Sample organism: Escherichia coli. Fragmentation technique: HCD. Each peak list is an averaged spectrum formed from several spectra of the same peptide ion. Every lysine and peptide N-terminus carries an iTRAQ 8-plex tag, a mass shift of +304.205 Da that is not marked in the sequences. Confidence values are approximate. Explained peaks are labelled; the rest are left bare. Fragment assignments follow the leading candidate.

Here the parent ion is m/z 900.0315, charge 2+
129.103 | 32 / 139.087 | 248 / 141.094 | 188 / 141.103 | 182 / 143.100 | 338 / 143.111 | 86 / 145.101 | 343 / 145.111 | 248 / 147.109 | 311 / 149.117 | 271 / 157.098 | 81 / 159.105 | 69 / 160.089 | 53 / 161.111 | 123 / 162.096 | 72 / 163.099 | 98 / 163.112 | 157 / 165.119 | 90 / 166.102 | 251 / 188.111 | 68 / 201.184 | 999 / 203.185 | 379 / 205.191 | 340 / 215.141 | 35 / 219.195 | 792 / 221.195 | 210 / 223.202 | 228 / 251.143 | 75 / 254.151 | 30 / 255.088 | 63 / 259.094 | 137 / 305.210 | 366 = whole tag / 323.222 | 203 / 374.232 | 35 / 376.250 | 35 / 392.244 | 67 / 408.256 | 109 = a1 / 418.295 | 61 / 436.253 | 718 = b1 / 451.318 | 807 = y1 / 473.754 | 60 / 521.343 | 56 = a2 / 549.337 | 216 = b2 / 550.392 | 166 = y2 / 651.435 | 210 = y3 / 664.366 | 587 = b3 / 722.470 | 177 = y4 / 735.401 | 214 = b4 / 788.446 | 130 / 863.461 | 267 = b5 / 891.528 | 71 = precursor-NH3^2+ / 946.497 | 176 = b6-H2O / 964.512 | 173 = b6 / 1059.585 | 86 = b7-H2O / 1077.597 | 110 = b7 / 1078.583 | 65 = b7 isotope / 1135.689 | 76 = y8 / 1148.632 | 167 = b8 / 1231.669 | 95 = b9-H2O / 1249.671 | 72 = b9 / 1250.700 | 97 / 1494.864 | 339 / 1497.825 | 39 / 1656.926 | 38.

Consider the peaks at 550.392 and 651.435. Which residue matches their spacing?
That is a gap of 101.043, so it matches threonine (T) (residue mass 101.048).

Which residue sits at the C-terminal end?
K, lysine.

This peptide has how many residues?
Its length is 11 residues.

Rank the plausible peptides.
{"MLDAQTIATVK": "secure"}

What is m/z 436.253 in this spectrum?
The identity of the m/z 436.253 peak is b1: the first residue (M), charge 1+.

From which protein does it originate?
Flavohemoprotein (hmp, P24232), residues 1 to 11.

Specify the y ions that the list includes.
y1, y2, y3, y4 and y8.

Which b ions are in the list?
b1, b2, b3, b4, b5, b6, b7, b8 and b9.